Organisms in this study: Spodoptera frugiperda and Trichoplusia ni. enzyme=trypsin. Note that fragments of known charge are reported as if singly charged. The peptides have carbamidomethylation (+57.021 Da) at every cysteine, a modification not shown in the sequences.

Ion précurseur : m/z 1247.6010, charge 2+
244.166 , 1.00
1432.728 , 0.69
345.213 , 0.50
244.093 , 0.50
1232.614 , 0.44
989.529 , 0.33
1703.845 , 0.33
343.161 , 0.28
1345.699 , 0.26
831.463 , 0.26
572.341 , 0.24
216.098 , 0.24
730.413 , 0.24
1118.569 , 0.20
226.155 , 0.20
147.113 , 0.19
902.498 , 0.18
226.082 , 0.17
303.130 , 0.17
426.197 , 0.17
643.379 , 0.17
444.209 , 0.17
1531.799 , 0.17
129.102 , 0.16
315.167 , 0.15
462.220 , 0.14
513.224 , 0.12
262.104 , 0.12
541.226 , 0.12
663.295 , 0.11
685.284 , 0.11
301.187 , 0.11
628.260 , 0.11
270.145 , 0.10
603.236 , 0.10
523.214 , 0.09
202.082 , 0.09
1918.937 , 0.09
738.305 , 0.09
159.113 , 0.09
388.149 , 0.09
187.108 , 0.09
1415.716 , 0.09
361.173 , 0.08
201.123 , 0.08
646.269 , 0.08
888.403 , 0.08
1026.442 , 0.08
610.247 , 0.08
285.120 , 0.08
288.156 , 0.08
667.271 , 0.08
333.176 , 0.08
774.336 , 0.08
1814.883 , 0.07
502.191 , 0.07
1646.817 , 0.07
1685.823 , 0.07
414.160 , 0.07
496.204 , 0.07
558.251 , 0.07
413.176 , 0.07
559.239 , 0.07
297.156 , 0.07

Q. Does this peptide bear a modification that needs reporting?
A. No modification to report.

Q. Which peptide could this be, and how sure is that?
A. SSSVTNSQGDVSLNESATSANLTPK
ID confidence: confident
Alternative assignments: none found

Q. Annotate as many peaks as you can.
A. 244.166 y2, 1432.728 y14, 345.213 y3, 244.093 b3-H2O, 1232.614 y12, 989.529 y10, 1703.845 y17, 343.161 b4-H2O, 1345.699 y13, 831.463 y8, 572.341 y5, 216.098 TN internal, 730.413 y7, 1118.569 y11, 226.155 y2-H2O, 147.113 y1, 902.498 y9, 303.130 TNS internal, 643.379 y6, 444.209 b5-H2O, 1531.799 y15, 129.102 y1-H2O, 315.167 VTN internal, 462.220 b5, 262.104 b3, 663.295 b7, 270.145 SVT-H2O internal, 202.082 NS internal, 1918.937 y19, 159.113 SV-CO internal, 388.149 SQGD internal, 187.108 SV internal, 1415.716 y14-NH3, 361.173 b4, 201.123 VT internal, 646.269 b7-NH3, 285.120 TNS-H2O internal, 288.156 SVT internal, 333.176 a4, 1814.883 y18-NH3, 1646.817 y16, 1685.823 y17-H2O, 558.251 b6-H2O, 559.239 b6-NH3, 297.156 VTN-H2O internal

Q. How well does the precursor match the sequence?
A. Theory gives m/z 1247.5988; the error is then +1.8 ppm.

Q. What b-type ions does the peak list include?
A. b3, b4, b5 and b7.

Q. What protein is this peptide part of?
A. SFRICE_009772 (SFRICE_009772, A0A2H1WD95, Spodoptera frugiperda), residues 372 to 396.

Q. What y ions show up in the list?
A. y1, y2, y3, y5, y6, y7, y8, y9, y10, y11, y12, y13, y14, y15, y16, y17 and y19.